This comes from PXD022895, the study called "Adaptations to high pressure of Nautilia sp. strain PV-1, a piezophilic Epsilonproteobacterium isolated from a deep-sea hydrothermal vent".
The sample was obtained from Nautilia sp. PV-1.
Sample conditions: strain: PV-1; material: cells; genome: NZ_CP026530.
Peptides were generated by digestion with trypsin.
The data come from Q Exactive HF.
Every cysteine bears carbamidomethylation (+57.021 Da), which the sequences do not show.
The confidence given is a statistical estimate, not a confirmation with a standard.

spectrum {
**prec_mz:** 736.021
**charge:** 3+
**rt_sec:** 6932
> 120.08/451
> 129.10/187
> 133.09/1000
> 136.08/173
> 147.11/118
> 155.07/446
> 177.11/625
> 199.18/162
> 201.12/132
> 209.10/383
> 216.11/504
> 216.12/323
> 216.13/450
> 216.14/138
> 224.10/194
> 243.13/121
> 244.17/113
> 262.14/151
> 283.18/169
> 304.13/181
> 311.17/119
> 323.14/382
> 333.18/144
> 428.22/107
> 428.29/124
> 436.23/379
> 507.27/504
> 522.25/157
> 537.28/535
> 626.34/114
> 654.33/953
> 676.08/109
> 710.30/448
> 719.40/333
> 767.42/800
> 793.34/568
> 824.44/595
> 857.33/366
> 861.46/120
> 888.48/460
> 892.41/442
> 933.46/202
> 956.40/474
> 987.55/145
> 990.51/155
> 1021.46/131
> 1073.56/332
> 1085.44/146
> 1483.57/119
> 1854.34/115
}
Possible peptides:
1. AHNIAFIGPSLEVM(+15.99)ETM(+15.99)ADK, probability 0.99
Modifications: oxidation on M14 and oxidation on M17
Monoisotopic mass: 2205.0446 Da
Bond coverage: 14 of 19
Source protein: Biotin carboxylase (accC, B9L792)
Location: 96-115
Stretches of unproven order: A1-H2, P9-L11, E15-M17
Interpreted peaks:
mz,ion
120.08,Imm-F
129.10,y_1-H2O
147.11,y_1
201.12,internal-SL
209.10,b_2
243.13,internal-LE
262.14,y_2
323.14,b_3
333.18,y_3
436.23,b_4
507.27,b_5
626.34,a_6
654.33,b_6
710.30,y_6
767.42,b_7
793.34,y_7-CH4SO
824.44,b_8
857.33,y_7
892.41,y_8-CH4SO
933.46,y_17-H2O(2+)
956.40,y_8
990.51,b_10-H2O
1021.46,b_19-H2O(2+)
1085.44,y_9